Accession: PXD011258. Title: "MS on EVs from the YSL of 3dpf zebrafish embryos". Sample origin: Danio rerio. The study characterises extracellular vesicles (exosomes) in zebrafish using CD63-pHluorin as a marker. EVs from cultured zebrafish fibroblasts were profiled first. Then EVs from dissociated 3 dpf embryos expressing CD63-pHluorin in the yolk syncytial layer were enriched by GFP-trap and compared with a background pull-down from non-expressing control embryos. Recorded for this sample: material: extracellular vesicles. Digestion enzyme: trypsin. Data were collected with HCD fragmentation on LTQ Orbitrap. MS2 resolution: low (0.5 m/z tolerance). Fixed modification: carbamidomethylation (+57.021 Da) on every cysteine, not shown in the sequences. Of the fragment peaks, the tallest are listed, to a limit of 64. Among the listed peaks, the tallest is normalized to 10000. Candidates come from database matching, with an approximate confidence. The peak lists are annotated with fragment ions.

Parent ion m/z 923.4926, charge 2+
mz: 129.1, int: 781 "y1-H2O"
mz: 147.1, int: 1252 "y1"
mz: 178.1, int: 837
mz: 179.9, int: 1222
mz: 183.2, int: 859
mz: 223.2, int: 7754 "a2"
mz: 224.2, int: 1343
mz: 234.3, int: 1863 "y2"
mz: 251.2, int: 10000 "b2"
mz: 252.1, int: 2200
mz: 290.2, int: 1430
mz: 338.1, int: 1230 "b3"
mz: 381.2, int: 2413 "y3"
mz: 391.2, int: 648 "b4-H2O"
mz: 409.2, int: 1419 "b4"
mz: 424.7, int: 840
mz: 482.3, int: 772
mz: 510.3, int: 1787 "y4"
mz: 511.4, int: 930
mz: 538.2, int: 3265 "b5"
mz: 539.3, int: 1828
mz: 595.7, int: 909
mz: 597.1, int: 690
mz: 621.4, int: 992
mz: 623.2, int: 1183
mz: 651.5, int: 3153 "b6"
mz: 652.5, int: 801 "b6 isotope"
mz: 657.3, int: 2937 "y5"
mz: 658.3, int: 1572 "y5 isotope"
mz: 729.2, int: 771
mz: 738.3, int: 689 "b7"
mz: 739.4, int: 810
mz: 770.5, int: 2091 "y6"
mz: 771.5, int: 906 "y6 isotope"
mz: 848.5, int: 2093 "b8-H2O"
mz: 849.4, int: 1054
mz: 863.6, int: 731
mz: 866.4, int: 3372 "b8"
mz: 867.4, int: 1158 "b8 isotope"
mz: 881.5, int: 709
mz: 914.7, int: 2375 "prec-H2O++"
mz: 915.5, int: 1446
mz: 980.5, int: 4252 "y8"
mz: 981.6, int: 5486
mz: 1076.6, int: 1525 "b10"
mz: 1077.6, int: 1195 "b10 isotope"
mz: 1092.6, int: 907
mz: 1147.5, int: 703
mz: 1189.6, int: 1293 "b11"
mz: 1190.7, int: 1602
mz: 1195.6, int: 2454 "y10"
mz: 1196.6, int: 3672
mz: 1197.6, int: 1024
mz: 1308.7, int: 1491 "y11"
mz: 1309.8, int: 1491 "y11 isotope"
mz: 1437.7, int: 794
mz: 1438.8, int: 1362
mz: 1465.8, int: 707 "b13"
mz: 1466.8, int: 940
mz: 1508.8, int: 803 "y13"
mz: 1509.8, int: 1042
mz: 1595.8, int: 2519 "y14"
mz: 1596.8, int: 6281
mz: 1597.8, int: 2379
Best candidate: HLSAEISQPIIFEFSK
Conf.: 0.99
Other contenders: -
Monoisotopic mass: 1844.9672 Da | Mass error: +1.8 ppm | Cleavages seen: 13 of 15 | Source protein: Vitellogenin 3, phosvitinless isoform X1 (vtg3, A0AC58GPD5)